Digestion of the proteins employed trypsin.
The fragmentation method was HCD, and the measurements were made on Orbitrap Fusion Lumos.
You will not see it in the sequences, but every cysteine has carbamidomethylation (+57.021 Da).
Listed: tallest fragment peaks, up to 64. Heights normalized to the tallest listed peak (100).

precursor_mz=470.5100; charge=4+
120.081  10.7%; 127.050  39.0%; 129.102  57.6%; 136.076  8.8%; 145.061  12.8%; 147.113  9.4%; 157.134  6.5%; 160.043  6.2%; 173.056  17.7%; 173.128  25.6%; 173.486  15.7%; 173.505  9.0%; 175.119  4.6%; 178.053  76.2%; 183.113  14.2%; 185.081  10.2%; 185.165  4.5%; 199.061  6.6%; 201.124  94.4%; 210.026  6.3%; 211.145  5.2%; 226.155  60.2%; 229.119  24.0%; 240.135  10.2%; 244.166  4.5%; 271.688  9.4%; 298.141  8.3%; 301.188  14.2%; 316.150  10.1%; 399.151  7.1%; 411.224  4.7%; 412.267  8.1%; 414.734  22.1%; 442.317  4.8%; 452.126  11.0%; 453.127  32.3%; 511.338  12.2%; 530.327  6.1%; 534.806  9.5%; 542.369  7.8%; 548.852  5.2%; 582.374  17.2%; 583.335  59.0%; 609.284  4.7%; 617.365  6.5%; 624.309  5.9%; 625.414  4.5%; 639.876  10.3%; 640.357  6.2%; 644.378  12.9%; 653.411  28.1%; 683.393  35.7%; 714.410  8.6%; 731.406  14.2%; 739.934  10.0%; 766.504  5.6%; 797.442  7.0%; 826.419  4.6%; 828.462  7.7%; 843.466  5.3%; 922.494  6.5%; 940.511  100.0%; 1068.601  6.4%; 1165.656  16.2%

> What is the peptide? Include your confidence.
1. GDLDISIPKPEGDLKGPK | secure, 99%

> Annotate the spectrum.
129.102 y1-18 | 145.061 a2 | 147.113 y1 | 173.056 b2 | 226.155 y2-18 | 244.166 y2 | 271.688 y5(2+) | 298.141 int DIS-18 | 301.188 y3 | 316.150 int DIS | 399.151 int PEGD | 534.806 y10(2+) | 542.369 y5 | 583.335 y11(2+) | 639.876 y12(2+) | 683.393 y13(2+) | 714.410 y7 | 739.934 y14(2+) | 797.442 y15(2+) | 843.466 y8 | 922.494 b9-17 | 940.511 y9 | 1068.601 y10 | 1165.656 y11

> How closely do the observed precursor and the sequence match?
Taking 470.5097 as the calculated m/z, the error equals +0.6 ppm.